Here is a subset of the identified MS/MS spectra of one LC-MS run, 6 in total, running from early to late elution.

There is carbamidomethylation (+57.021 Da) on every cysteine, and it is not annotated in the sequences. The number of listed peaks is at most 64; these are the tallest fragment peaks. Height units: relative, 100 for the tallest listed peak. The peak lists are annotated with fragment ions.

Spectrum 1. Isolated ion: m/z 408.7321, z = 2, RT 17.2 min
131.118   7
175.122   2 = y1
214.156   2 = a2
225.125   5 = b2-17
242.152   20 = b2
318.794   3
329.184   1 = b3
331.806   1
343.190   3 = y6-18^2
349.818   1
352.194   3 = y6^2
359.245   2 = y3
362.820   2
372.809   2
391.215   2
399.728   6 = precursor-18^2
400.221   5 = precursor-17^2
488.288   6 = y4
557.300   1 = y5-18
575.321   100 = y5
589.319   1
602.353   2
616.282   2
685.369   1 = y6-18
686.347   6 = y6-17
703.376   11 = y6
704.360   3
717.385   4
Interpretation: LQSEALR [0.99]
Mods: none
Mass error: -0.6 ppm
Bonds covered: 5 of 6
Observed mass: 815.450 Da

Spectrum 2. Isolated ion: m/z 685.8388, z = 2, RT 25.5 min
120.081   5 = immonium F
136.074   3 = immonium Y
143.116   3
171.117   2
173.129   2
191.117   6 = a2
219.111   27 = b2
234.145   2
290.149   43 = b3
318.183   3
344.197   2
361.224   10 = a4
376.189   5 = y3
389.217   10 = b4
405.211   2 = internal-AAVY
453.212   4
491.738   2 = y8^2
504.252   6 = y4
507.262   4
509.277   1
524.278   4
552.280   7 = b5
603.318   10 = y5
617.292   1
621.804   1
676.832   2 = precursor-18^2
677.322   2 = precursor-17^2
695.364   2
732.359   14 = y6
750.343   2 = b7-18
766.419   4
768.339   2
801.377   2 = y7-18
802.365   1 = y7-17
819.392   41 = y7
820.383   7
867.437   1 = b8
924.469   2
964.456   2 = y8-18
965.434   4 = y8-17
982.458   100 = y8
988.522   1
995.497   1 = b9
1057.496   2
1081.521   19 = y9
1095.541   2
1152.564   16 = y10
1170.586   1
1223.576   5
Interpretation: FAAVYSEVQNSR [0.99]
Mods: none
Mass error: +0.3 ppm
Bonds covered: 8 of 11
Observed mass: 1369.663 Da

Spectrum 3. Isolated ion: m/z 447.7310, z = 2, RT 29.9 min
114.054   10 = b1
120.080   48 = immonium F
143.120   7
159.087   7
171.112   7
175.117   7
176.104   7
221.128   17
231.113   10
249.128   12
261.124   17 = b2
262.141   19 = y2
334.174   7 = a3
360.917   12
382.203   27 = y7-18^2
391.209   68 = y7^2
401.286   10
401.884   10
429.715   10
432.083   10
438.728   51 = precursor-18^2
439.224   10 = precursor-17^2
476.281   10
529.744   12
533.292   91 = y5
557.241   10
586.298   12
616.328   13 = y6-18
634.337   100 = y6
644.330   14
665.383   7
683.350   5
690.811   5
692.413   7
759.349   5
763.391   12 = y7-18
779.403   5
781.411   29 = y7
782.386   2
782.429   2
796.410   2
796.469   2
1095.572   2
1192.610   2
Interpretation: [+42.0106]-AFTGTLDK [0.90]
Mods: acetylation on the N-terminus
Mass error: -2.2 ppm
Bonds covered: 4 of 7
Observed mass: 893.447 Da

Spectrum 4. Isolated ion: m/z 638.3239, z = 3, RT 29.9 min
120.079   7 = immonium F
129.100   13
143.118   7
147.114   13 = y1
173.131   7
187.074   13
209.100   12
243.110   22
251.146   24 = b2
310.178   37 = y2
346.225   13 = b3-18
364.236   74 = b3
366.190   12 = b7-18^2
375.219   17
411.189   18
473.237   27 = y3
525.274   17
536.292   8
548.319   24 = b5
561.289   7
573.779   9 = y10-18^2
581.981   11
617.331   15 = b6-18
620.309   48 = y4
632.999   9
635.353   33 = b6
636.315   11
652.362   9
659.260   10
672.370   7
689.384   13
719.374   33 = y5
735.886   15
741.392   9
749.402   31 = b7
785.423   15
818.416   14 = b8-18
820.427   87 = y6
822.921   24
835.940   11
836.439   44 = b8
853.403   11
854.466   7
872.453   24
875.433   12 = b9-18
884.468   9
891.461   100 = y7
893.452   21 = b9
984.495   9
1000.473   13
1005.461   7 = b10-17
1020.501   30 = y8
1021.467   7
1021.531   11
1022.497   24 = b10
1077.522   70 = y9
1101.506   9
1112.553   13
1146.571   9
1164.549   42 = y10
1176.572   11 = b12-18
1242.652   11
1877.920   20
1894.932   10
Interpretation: HLIPSSNSGEATVFYYK [0.90]
Mods: none
Mass error: +6.9 ppm
Bonds covered: 14 of 16
Observed mass: 1911.950 Da

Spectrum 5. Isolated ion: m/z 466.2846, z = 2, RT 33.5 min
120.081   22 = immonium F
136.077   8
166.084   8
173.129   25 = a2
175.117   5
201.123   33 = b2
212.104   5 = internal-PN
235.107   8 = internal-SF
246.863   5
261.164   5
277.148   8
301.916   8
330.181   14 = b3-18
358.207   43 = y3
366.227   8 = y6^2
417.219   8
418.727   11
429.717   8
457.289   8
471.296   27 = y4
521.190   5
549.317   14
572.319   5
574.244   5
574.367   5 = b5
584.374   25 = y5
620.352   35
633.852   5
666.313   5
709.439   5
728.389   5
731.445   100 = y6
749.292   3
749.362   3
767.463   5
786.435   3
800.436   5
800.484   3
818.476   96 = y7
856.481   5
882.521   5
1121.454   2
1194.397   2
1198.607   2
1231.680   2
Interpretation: ISFLLPNK [0.99]
Mods: none
Mass error: +0.9 ppm
Bonds covered: 5 of 7
Observed mass: 930.555 Da

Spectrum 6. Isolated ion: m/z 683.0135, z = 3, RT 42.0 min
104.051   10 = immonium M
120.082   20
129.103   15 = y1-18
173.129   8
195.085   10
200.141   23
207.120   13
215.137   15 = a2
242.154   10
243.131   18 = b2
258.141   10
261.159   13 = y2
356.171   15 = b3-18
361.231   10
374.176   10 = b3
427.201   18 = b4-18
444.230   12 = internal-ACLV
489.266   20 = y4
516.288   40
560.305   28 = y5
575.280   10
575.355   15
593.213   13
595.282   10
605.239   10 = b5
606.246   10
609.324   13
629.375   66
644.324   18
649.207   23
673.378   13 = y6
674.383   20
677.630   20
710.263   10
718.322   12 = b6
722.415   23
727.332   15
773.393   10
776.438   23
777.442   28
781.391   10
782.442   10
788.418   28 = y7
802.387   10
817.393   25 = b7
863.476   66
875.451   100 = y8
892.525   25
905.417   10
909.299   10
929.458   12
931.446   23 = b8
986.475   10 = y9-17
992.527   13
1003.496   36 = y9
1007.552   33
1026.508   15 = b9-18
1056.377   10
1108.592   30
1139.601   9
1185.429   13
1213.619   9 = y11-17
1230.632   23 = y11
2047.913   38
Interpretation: ELMACLVNLQSDLAEVNK [0.99]
Mods: only the fixed ones
Mass error: +3.0 ppm
Bonds covered: 13 of 17
Observed mass: 2046.019 Da

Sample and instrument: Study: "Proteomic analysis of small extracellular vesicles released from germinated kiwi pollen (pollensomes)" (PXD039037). Origin (species): Actinidia chinensis. Experimental condition: material: extracellular vesicles from pollen; treatment: germinated pollen; medium: germination medium (10% sucrose, boric acid, calcium nitrate). Cleavage enzyme: trypsin. Recorded on TripleTOF 6600.